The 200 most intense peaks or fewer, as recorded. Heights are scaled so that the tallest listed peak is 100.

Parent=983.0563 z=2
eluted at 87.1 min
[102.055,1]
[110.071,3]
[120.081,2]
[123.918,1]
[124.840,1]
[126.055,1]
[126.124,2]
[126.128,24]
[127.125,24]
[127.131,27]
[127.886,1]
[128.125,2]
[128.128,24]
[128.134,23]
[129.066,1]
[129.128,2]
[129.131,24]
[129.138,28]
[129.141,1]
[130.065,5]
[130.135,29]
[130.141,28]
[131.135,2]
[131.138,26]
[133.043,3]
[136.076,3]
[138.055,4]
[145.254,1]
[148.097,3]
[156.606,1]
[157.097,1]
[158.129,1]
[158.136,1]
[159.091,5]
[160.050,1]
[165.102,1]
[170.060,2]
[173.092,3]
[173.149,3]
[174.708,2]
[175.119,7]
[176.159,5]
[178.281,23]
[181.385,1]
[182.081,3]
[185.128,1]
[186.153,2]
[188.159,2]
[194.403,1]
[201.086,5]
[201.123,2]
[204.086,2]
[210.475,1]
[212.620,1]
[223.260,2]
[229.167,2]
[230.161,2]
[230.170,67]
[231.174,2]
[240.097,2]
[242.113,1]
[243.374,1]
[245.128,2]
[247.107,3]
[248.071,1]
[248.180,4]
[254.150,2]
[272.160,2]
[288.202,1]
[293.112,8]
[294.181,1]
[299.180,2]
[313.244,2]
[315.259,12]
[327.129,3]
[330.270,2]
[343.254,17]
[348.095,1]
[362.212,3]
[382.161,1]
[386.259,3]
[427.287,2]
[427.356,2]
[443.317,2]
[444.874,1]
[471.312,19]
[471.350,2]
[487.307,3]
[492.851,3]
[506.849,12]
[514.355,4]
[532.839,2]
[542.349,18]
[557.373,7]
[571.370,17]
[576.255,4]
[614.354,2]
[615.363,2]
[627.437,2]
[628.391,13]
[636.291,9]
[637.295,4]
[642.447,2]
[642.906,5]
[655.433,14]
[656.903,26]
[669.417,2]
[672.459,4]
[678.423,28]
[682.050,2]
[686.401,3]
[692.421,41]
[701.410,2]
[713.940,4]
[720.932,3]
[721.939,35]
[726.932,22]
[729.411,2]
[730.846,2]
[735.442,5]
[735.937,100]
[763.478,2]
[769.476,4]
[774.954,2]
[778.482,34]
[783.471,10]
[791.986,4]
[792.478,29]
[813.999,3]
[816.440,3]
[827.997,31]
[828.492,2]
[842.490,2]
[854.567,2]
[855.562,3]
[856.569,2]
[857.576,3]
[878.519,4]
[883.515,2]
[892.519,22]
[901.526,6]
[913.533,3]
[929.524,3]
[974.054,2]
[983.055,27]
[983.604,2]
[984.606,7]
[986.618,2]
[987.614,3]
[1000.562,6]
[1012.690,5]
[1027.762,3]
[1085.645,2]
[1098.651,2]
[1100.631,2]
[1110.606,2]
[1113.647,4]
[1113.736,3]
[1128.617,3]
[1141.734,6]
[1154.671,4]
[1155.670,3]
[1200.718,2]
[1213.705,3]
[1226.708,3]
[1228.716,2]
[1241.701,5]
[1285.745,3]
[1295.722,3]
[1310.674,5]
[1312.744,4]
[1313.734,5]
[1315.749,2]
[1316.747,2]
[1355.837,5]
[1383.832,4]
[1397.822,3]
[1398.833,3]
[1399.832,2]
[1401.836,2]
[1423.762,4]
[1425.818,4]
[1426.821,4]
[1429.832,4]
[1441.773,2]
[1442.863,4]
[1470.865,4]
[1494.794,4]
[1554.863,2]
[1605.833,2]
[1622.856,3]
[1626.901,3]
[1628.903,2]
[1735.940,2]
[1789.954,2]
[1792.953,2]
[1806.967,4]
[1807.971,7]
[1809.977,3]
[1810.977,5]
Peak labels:
735.937 → b11++
230.170 → cleaved tag
692.421 → b10++
827.997 → b13++
792.478 → b12++
130.135 → tag reporter
130.141 → tag reporter
129.138 → tag reporter
127.131 → tag reporter
983.055 → p++
131.138 → tag reporter
656.903 → b9++
128.128 → tag reporter
129.131 → tag reporter
127.125 → tag reporter
126.128 → tag reporter
128.134 → tag reporter
726.932 → b11-H2O++
892.519 → b14++
471.312 → b2
542.349 → b3
343.254 → b1
655.433 → b4
628.391 → b8++
315.259 → a1
783.471 → b12-H2O++
293.112 → y2-H2O
1141.734 → b6
1310.674 → y11
201.086 → internal AE
1012.690 → b5
1355.837 → a10
1423.762 → y12
514.355 → a3
1442.863 → a11
1470.865 → b11
1494.794 → y13
1383.832 → b10
487.307 → internal K[TMT6plex]E
1622.856 → y14
136.076 → immonium Y
182.081 → y1
1113.736 → a6
173.092 → internal AE-CO
627.437 → a4
201.123 → internal SL
828.492 → b13++ M+1
883.515 → b14-H2O++
129.128 → tag reporter
131.135 → tag reporter
1605.833 → y14-NH3
471.350 → internal LK[TMT6plex]
126.124 → tag reporter
974.054 → p-H2O++
128.125 → tag reporter
443.317 → a2
272.160 → internal ASL
254.150 → internal ASL-H2O
231.174 → cleaved tag M+1
129.066 → internal GA
382.161 → y3
185.128 → internal AL
129.141 → tag reporter
102.055 → immonium E
Top candidate: [TMT6plex]-LQALK[TMT6plex]EGGGASLAEY
Assignment confidence: secure
Modified residues: a TMT 6/10/11-plex tag on the N-terminus and a TMT 6/10/11-plex tag on K5
Calculated monoisotopic mass: 1964.0984 Da
Precursor mass error: -0.2 ppm
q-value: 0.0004
Observed mass: 1964.098 Da
Residues whose order the peaks leave open: none

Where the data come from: Species in the dataset: Canis lupus familiaris and Angiostrongylus vasorum. Experimental condition: material: plasma (citrate); health: healthy; tmt channels: Angiostrongylus vasorum ESP-treated and PBS control, 5 dogs each; extract: post-polymer N-terminal peptides (TAILS). The digesting enzyme was trypsin. Fragmentation by HCD; spectra measured on Orbitrap Fusion Lumos.